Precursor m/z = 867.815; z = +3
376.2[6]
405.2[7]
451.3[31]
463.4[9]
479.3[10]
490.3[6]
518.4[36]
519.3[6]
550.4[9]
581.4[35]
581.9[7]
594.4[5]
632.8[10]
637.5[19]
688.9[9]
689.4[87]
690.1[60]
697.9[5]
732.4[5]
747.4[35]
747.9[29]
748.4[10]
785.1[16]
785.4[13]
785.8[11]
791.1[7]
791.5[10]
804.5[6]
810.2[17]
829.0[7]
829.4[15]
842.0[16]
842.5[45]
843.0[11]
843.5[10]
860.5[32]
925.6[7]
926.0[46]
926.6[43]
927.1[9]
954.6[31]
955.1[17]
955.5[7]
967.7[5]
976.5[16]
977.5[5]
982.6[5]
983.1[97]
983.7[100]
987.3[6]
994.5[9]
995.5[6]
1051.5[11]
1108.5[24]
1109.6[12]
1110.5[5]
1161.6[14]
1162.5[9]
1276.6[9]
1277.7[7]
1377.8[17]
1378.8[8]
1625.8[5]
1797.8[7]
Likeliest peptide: (tmtpro)-GVPQVLIVITDGESHDADK(tmtpro) - confident
Mods: a TMTpro tag on the N-terminus and a TMTpro tag on K19 | Calculated monoisotopic mass: 2600.4307 Da | Explained intensity: 27% | Backbone bonds with an ion: 8 of 18 | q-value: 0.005 | Protein: Collagen alpha-6(VI) chain (COL6A6, A6NMZ7) | Neutral mass: 2600.423 Da | Order not fixed by the main ion series: V2-V5, L6-I9, T10-D11, G12-E13, S14-H15, A17-D18
Fragment ions: y1 at 451.3; y3 at 637.5; y6 at 976.5; y8(2+) at 581.9; y10(2+) at 690.1; y18(3+) at 747.4; b5 at 785.4; b13 at 1625.8; b15(2+) at 925.6; b16(2+) at 983.1; b7-NH3 at 994.5; b13-H2O(2+) at 804.5; y6 13C at 977.5; b7-NH3 13C at 995.5

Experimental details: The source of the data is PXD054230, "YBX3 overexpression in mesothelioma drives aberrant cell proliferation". Sample organism: Homo sapiens. The study examines changes in RNA-binding proteins in malignant pleural mesothelioma using orthogonal organic phase separation (OOPS). Interfaces (RNA-bound proteins) and inputs (total proteome) of three patient-derived mesothelioma cell lines and healthy primary control cells grown under standard conditions were TMT-multiplexed and analysed, with each deposited result covering all cell lines. Sample details: material: cultured cells; mixed conditions: mesothelioma patient-derived cell lines 7T, 8T, 13T and healthy primary control cells. Digestion of the proteins employed trypsin. How were the spectra acquired? On Orbitrap Fusion Lumos, using CID. Expect fragment mass errors of up to 0.5 m/z.